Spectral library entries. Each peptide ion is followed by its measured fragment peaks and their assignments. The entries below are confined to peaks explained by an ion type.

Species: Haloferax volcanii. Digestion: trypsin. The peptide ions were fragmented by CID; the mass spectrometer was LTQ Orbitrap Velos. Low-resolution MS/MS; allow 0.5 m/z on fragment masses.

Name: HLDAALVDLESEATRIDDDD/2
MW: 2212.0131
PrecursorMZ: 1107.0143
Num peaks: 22
437.3 21 b4
621.3 18 b6
835.6 48 b8
920.7 54 y8
925.6 25 b17^2
948.8 20 b9
983.4 43 b18^2
1031.5 23 y9-H2O
1040.8 46 b19^2
1077.7 38 b10
1078.8 25 b10 M+1
1136.6 37 y10
1137.8 21 y10 M+1
1265.6 26 y11
1378.7 100 y12
1379.8 48 y12 M+1
1493.9 32 y13
1593.1 39 y14
1688.0 25 y15-H2O
1706.0 41 y15
1963.3 24 y18
1964.2 31 y18 M+1
Probability correct: 99%

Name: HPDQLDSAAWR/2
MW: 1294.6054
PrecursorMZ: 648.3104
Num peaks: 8
235.2 42 b2
572.5 28 y5-H2O
579.8 100 y10^2
590.5 98 y5
706.4 24 b6
818.3 80 y7
946.6 75 y8
1061.7 72 y9
Probability correct: 99%

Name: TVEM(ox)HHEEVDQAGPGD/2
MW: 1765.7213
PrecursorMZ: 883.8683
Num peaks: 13
288.2 19 y3
345.3 25 y4
544.4 25 y6
659.4 26 y7
676.4 41 b11^2
711.9 43 b12^2
817.7 100 b15^2
1009.7 36 b8
1108.8 33 b9
1223.6 75 b10
1422.7 36 b12
1479.8 37 b13
1480.8 43 b13 M+1
Probability correct: 90%